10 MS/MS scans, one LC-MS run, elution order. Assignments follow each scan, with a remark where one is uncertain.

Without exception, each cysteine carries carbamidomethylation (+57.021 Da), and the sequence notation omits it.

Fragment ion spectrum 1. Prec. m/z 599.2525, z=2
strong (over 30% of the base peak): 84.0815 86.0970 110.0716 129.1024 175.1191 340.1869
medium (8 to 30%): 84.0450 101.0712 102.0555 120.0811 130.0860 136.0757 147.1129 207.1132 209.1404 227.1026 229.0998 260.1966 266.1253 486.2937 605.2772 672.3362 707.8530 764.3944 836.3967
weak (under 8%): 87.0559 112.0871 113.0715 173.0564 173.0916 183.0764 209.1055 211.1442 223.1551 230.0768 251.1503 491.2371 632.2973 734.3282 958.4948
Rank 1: DGGSFENGVCR (prob. 0.99)
Theoretical neutral mass: 1196.4880 Da
Explained intensity: 20%
Cleavages seen: 6 of 10
Ions assigned: 175.1191 is y1, 491.2371 is y4, 605.2772 is y5, 734.3282 is y6, 173.0564 is b2, 230.0768 is b3, 84.0450 is Imm-E-H2O, 87.0559 is Imm-N, 102.0555 is Imm-E, 112.0871 is Imm-R-NH3, 120.0811 is Imm-F

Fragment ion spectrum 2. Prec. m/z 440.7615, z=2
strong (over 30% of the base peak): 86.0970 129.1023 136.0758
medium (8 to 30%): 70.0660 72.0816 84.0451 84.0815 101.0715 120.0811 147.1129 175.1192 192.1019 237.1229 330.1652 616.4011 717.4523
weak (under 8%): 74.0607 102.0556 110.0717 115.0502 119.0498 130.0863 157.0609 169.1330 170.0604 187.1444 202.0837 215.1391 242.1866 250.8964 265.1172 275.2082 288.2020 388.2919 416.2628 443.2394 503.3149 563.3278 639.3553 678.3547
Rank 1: YTLDLKK (prob. 0.99)
Theoretical neutral mass: 879.5066 Da
Explained intensity: 66%
Cleavages seen: 6 of 6
Ions assigned: 147.1129 is y1, 275.2082 is y2, 388.2919 is y3, 503.3149 is y4, 616.4011 is y5, 717.4523 is y6, 265.1172 is b2, 129.1023 is y1-H2O, 130.0863 is y1-NH3, 237.1229 is a2, 187.1444 is int. TL-CO, 215.1391 is int. TL, 242.1866 is int. LK, 330.1652 is int. TLD, 74.0607 is Imm-T, 84.0815 is Imm-K-NH3, 86.0970 is Imm-L/I, 136.0758 is Imm-Y

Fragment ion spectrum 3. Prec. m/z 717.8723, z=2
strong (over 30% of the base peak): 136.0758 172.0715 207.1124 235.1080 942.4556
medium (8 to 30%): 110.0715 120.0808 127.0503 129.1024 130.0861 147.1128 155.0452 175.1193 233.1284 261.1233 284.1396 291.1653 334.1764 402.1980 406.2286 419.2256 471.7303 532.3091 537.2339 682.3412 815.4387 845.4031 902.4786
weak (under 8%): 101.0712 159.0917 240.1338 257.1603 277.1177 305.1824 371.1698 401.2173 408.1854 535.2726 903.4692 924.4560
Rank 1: AYVAQSPWIQSGK (prob. 0.99)
Theoretical neutral mass: 1433.7303 Da
Explained intensity: 43%
Cleavages seen: 8 of 12
Ions assigned: 147.1128 is y1, 291.1653 is y3, 419.2256 is y4, 532.3091 is y5, 815.4387 is y7, 902.4786 is y8, 235.1080 is b2, 334.1764 is b3, 129.1024 is y1-H2O, 130.0861 is y1-NH3, 401.2173 is y4-H2O, 402.1980 is y4-NH3, 207.1124 is a2, 284.1396 is int. PW, 371.1698 is int. SPW, 101.0712 is Imm-Q, 136.0758 is Imm-Y, 159.0917 is Imm-W

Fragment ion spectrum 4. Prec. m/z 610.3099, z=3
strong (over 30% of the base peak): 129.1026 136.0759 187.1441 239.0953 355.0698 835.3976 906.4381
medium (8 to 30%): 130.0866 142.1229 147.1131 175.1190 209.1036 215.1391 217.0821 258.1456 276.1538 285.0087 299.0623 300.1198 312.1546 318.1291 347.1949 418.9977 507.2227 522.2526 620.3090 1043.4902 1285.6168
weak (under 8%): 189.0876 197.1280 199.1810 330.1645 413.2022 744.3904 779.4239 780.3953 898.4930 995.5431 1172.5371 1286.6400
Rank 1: ITDTILEHASQICAEK (prob. 0.99)
Theoretical neutral mass: 1827.9037 Da
Explained intensity: 60%
Cleavages seen: 12 of 15
Ions assigned: 147.1131 is y1, 276.1538 is y2, 347.1949 is y3, 507.2227 is y4, 620.3090 is y5, 835.3976 is y7, 906.4381 is y8, 1043.4902 is y9, 522.2526 is y9++, 1172.5371 is y10, 1285.6168 is y11, 215.1391 is b2, 330.1645 is b3, 129.1026 is y1-H2O, 130.0866 is y1-NH3, 258.1456 is y2-H2O, 197.1280 is b2-H2O, 312.1546 is b3-H2O, 413.2022 is b4-H2O, 187.1441 is a2, 189.0876 is int. TD-CO, 209.1036 is int. HA, 217.0821 is int. TD, 300.1198 is int. TDT-H2O, 318.1291 is int. TDT

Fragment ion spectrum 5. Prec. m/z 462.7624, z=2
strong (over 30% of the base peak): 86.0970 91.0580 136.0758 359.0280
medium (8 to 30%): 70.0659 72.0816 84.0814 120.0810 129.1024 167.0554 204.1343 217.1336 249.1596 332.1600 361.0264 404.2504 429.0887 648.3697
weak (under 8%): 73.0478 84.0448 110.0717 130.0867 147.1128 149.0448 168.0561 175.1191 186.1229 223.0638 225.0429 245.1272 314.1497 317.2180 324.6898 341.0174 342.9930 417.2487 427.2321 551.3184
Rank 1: YIPFSIGK (prob. 0.99)
Theoretical neutral mass: 923.5117 Da
Explained intensity: 56%
Cleavages seen: 6 of 7
Ions assigned: 147.1128 is y1, 204.1343 is y2, 317.2180 is y3, 404.2504 is y4, 551.3184 is y5, 648.3697 is y6, 324.6898 is y6++, 129.1024 is y1-H2O, 130.0867 is y1-NH3, 186.1229 is y2-H2O, 249.1596 is a2, 217.1336 is int. PF-CO, 245.1272 is int. PF, 314.1497 is int. PFS-H2O, 332.1600 is int. PFS, 70.0659 is Imm-P, 84.0814 is Imm-K-NH3, 86.0970 is Imm-L/I, 120.0810 is Imm-F, 136.0758 is Imm-Y

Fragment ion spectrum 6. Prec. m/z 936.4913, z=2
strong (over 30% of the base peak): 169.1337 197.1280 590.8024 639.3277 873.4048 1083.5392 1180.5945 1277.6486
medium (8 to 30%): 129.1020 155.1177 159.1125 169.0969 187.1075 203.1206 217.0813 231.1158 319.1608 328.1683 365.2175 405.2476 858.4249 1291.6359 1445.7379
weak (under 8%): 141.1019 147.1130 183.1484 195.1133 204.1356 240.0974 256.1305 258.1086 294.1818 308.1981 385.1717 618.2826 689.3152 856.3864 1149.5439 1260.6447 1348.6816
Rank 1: VMPVPAPPPLPSAGNEGNK (prob. 0.99)
Theoretical neutral mass: 1870.9611 Da
Explained intensity: 85%
Cleavages seen: 11 of 18
Ions assigned: 147.1130 is y1, 618.2826 is y6, 689.3152 is y7, 873.4048 is y9, 1083.5392 is y11, 1180.5945 is y12, 590.8024 is y12++, 1277.6486 is y13, 639.3277 is y13++, 1348.6816 is y14, 1445.7379 is y15, 231.1158 is b2, 328.1683 is b3, 129.1020 is y1-H2O, 856.3864 is y9-NH3, 203.1206 is a2, 141.1019 is int. PA-CO, 169.0969 is int. PA, 169.1337 is int. PV-CO, 195.1133 is int. PP, 197.1280 is int. PV, 256.1305 is int. PSA, 294.1818 is int. PVP, 308.1981 is int. PPL, 365.2175 is int. PVPA, 405.2476 is int. PPPL

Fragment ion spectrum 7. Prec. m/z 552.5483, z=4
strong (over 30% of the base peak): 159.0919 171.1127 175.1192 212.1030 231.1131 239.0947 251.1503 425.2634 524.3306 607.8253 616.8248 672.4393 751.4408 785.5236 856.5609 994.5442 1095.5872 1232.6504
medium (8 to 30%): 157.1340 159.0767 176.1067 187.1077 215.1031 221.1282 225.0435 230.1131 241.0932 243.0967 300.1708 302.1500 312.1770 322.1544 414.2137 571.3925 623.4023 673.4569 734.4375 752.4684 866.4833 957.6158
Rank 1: GIASALWYLHTGADQVVLHR (prob. 0.99)
Theoretical neutral mass: 2206.1647 Da
Explained intensity: 61%
Cleavages seen: 10 of 19
Ions assigned: 175.1192 is y1, 312.1770 is y2, 425.2634 is y3, 524.3306 is y4, 623.4023 is y5, 866.4833 is y7, 994.5442 is y9, 1095.5872 is y10, 1232.6504 is y11, 616.8248 is y11++, 171.1127 is b2, 734.4375 is y6-NH3, 607.8253 is y11-H2O++, 159.0767 is int. AS, 212.1030 is int. ASA-H2O, 230.1131 is int. ASA, 251.1503 is int. LH, 300.1708 is int. LW, 414.2137 is int. YLH, 159.0919 is Imm-W
Probable second peptide in the scan: FTALTGLLIR (2+, m/z 552.84): 571.3925 is y5, 672.4393 is y6, 785.5236 is y7, 856.5609 is y8, 957.6158 is y9

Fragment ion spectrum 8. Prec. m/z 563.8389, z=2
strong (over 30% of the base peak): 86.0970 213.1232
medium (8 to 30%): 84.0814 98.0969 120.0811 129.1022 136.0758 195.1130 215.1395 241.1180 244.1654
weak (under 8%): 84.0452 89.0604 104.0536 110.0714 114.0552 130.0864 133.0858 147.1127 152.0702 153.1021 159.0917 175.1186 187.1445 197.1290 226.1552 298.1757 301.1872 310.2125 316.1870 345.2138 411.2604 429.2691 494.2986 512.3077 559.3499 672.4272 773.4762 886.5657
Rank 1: KPQKSSARPK (prob. 0.90)
Theoretical neutral mass: 1125.6618 Da
Explained intensity: 18%
Cleavages seen: 4 of 9
Ions assigned: 147.1127 is y1, 244.1654 is y2, 773.4762 is y7, 226.1552 is b2, 129.1022 is y1-H2O, 130.0864 is y1-NH3, 84.0452 is Imm-Q-NH3, 84.0814 is Imm-K-NH3

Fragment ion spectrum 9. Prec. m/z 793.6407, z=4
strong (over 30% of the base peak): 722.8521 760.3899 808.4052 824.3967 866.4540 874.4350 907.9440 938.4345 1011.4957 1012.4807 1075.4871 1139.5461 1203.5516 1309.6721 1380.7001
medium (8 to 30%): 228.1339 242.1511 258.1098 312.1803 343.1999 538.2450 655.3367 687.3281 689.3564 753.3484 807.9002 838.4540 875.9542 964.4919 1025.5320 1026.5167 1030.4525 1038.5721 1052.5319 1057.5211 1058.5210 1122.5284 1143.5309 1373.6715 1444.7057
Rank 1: TLAGVEDEDKWLAEGIAGIQHNAFFM(ox)HR (prob. 0.90)
Theoretical neutral mass: 3170.5244 Da
Explained intensity: 67%
Cleavages seen: 13 of 27
Ions assigned: 312.1803 is y2, 753.3484 is y5, 824.3967 is y6, 938.4345 is y7, 1075.4871 is y8, 538.2450 is y8++, 1203.5516 is y9, 1373.6715 is y11, 687.3281 is y11++, 1444.7057 is y12, 722.8521 is y12++, 907.9440 is y16++, 964.4919 is y17++, 1057.5211 is y18++, 343.1999 is b4, 1058.5210 is b10, 807.9002 is b15++, 689.3564 is y5-CH4SO, 760.3899 is y6-CH4SO, 874.4350 is y7-CH4SO, 1011.4957 is y8-CH4SO, 655.3367 is y11-CH4SO++, 1380.7001 is y12-CH4SO, 1025.5320 is y18-CH4SO++, 228.1339 is int. AGV, 242.1511 is int. LAG, 258.1098 is int. AEG

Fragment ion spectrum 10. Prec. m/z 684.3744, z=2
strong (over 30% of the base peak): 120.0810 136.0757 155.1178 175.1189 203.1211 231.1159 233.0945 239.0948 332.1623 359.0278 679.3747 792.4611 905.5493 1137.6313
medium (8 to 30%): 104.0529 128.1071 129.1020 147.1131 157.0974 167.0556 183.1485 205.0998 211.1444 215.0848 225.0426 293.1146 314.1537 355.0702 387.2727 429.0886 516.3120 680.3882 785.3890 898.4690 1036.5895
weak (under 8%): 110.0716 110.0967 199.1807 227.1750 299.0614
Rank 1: VMTMILYEVLR (prob. 0.75); VMTMIIYEVLR (prob. 0.25)
The sequence fits with Ile and with Leu.
Ions assigned (top candidate): 175.1189 is y1, 387.2727 is y3, 516.3120 is y4, 679.3747 is y5, 792.4611 is y6, 905.5493 is y7, 1036.5895 is y8, 1137.6313 is y9, 231.1159 is b2, 332.1623 is b3, 314.1537 is b3-H2O, 203.1211 is a2, 199.1807 is int. IL-CO, 205.0998 is int. MT-CO, 215.0848 is int. MT-H2O, 227.1750 is int. IL, 233.0945 is int. MT, 293.1146 is int. YE, 104.0529 is Imm-M, 136.0757 is Imm-Y

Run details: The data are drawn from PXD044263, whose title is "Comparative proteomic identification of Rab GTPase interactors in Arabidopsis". Taxon: Arabidopsis thaliana. Sample conditions: strain: Col-0; material: roots; treatment: naphthyl acetic acid; dose: 5 µM; time: 3 days after treatment (17 days growth); medium: 0.3x Murashige and Skoog, 1% sucrose, liquid; extract: anti-GFP co-immunoprecipitation of crosslinked microsomes. The peptides result from digestion with trypsin. The spectra were recorded on Q Exactive.